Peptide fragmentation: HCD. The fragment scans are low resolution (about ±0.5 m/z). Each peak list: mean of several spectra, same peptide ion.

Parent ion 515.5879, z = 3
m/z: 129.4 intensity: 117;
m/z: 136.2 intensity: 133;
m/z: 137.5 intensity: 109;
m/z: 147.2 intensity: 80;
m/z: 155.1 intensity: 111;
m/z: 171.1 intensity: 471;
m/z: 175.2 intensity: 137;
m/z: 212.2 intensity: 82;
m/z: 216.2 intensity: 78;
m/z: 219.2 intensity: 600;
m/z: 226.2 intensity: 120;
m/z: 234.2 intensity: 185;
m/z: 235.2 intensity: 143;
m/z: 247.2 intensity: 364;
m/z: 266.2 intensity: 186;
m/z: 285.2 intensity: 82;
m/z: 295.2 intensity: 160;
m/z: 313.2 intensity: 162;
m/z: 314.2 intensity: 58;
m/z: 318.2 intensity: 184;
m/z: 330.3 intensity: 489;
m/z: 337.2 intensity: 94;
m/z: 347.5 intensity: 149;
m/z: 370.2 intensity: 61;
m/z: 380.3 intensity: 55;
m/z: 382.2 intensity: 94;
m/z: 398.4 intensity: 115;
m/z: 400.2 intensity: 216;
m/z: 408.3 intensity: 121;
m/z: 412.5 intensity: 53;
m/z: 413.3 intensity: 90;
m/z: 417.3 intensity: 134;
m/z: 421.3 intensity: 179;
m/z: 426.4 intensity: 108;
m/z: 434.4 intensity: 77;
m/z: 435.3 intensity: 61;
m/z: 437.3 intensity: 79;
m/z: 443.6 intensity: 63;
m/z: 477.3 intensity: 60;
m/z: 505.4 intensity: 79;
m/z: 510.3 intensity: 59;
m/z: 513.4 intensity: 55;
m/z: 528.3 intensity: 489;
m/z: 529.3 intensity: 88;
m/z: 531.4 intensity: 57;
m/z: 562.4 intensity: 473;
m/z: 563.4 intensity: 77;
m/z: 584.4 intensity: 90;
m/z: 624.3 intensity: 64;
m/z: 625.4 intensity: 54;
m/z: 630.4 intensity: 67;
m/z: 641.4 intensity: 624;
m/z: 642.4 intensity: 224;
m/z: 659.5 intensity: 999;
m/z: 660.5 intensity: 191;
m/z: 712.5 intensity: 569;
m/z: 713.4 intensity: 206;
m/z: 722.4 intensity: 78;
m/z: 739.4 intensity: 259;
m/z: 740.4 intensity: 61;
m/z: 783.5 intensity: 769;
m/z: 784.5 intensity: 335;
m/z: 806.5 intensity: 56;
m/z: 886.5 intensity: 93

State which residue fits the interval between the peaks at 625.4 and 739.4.
The spacing comes out at 114.0. That corresponds to asparagine (N), residue mass 114.0.

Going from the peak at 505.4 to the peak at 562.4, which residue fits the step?
Difference 57.0, in line with glycine (G) (residue mass 57.0).

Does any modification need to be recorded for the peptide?
Negative.

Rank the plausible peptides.
DFHQPNFPGASISK (confident)

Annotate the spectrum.
147.2 = y1, 216.2 = y2-H2O, 234.2 = y2, 313.2 = b5^2, 330.3 = y7^2, 370.2 = b6^2, 382.2 = b3-H2O, 400.2 = b3, 417.3 = y4-NH3, 434.4 = y4, 505.4 = y5, 510.3 = b4-H2O, 528.3 = b4, 529.3 = b4+i, 562.4 = y6, 563.4 = y6+i, 625.4 = b5, 659.5 = y7, 660.5 = y7+i, 722.4 = b6-NH3, 739.4 = b6, 740.4 = b6+i, 806.5 = y8, 886.5 = b7

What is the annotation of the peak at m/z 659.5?
That's y7 at m/z 659.5, in other words the last 7 residues (PGASISK), charge 1+.

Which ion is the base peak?
m/z 659.5 is assigned as y7, that is, the last 7 residues (PGASISK), charge 1+.